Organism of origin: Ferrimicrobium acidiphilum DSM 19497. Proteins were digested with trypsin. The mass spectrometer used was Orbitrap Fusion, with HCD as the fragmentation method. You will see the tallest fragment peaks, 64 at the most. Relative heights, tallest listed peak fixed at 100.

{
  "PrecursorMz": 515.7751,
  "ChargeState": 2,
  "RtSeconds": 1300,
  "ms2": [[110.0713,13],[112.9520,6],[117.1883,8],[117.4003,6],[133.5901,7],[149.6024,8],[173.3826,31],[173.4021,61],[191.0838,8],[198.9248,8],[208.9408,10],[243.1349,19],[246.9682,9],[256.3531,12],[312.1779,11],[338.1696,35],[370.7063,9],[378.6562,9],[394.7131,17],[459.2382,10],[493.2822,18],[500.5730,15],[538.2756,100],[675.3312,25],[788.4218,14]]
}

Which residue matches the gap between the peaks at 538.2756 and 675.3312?
The interval measures 137.0556 and matches histidine (H), residue mass 137.0589.

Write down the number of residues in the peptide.
Peptide length = 8 residues.

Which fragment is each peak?
538.28  y4
338.17  y5^2
675.33  y5
243.13  b2
493.28  b4
394.71  y6^2
788.42  y6
110.07  imm(H)
312.18  y2
459.24  y7^2

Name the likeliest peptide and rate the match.
IELHPEHR [near certain, 99%]

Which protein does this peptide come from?
Small ribosomal subunit protein uS9 (rpsI, A0A0D8FYR6), residues 88 to 95.

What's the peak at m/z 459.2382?
That's y7^2 at m/z 459.2382, in other words the last 7 residues (ELHPEHR), charge 2+.

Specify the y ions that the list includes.
y2, y4, y5, y6 and y7.